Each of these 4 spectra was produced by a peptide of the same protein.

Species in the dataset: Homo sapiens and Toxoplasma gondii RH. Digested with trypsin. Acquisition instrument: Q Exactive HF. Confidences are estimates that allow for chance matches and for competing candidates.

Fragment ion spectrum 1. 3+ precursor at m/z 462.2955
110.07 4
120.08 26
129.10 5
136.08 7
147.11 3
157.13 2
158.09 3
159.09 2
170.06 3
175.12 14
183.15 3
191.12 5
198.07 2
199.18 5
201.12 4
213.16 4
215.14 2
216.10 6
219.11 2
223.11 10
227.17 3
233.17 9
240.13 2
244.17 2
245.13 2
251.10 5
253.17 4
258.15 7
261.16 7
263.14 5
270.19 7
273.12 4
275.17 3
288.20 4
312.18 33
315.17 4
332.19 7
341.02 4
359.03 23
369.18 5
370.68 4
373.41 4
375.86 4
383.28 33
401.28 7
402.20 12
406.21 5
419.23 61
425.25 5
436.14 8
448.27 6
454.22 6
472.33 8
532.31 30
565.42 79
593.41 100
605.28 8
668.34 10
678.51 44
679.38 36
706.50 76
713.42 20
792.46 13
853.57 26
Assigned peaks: 593.41: b5, 565.42: a5, 706.50: b6, 419.23: y4, 678.51: a6, 679.38: y6, 383.28: b3, 532.31: y5, 120.08: Imm-F, 853.57: b7, 792.46: y7, 402.20: y4-NH3, 233.17: int(LF-CO), 270.19: b2, 332.19: y3, 261.16: int(LF), 258.15: y2-NH3, 129.10: y1-H2O, 199.18: int(IL-CO), 253.17: b2-NH3, 288.20: b5-H2O++, 201.12: int(IS), 315.17: y3-NH3, 275.17: y2, 147.11: y1, 227.17: int(IL)
Rank 1: LRLPILFISGQK
Probability correct: 0.99

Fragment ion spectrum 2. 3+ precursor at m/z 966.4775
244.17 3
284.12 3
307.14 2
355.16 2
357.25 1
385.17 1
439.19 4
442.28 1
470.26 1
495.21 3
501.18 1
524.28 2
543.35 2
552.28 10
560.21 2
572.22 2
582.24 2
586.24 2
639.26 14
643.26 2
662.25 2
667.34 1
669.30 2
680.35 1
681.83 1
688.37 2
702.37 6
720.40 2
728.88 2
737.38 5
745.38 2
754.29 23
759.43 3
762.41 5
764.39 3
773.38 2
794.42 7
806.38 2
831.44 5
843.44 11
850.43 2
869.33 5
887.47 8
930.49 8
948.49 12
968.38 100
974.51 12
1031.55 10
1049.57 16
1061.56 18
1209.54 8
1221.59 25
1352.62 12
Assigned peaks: 1221.59: y12, 1061.56: y11, 1049.57: b10, 974.51: y10, 1352.62: y13, 552.28: b5, 1031.55: b10-H2O, 930.49: b9-H2O, 887.47: y9, 702.37: b14++, 762.41: b7, 831.44: b8-H2O, 439.19: b4, 244.17: y2, 759.43: y7, 764.39: b16-H2O++, 284.12: int(PAD), 524.28: a5, 543.35: y5, 355.16: int(PADA), 728.88: b15-H2O++, 357.25: y3, 385.17: int(TPAD)
Rank 1: SVHDLPLSVTPADAAAMC[+57.0215]SSGASESVLPK
Probability correct: 0.99

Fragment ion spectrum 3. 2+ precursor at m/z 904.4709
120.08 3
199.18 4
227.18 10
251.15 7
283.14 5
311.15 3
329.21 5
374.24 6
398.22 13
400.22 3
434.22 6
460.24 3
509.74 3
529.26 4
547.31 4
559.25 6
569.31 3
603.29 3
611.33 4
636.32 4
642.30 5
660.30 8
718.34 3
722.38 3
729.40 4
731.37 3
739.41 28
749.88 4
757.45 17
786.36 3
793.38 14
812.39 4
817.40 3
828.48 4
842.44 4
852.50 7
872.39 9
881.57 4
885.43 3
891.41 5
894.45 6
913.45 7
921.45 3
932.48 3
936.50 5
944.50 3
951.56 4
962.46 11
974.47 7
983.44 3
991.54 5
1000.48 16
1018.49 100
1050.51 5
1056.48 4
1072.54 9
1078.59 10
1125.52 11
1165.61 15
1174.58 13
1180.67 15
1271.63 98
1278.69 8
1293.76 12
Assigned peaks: 1018.49: y9, 1271.63: y12, 1000.48: y9-H2O, 793.38: y7, 1174.58: y11, 227.18: b2, 660.30: int(PQGFET), 374.24: b3, 559.25: int(PQGFE), 283.14: int(PQG), 199.18: a2, 636.32: y12++, 509.74: y9++, 460.24: y4, 120.08: Imm-F, 718.34: y6-H2O
Rank 1: LLFYPGVPQGFETPDK
Probability correct: 0.99
Looks chimeric with: IHFMLSSYAPIISAEK (2+), giving 251.15: b2, 398.22: b3, 434.22: y4, 529.26: b4, 547.31: y5, 757.45: y7, 828.48: y8, 1050.51: b9, 1078.59: y10, 1165.61: y11, 1278.69: y12

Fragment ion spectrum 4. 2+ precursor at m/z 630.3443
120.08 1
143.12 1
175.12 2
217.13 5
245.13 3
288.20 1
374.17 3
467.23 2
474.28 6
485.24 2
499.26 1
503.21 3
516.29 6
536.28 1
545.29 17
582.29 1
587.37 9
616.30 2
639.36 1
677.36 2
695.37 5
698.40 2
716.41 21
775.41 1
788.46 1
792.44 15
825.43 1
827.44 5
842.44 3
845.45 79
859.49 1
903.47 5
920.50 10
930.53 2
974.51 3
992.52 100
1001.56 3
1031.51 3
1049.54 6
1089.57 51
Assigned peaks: 992.52: y7, 845.45: y6, 1089.57: y8, 716.41: y5, 545.29: y8++, 587.37: y4, 474.28: y3, 217.13: int(PF-CO), 827.44: y6-H2O, 974.51: y7-H2O, 245.13: int(PF), 503.21: int(PFEE), 374.17: int(PFE), 698.40: y5-H2O, 616.30: int(PFEEL), 175.12: y1, 143.12: a2, 120.08: Imm-F, 536.28: y8-H2O++, 288.20: y2
Rank 1: GLPFEELWLR
Probability correct: 0.99

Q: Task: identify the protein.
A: Phospholipase/carboxylesterase (BN1205_058030, B9PX11, Toxoplasma gondii).

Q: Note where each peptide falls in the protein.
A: LLFYPGVPQGFETPDK (51-66), GLPFEELWLR (78-87), LRLPILFISGQK (256-267), SVHDLPLSVTPADAAAMCSSGASESVLPK (371-399).

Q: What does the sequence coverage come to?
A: 67 of 497 amino acid residues (13%).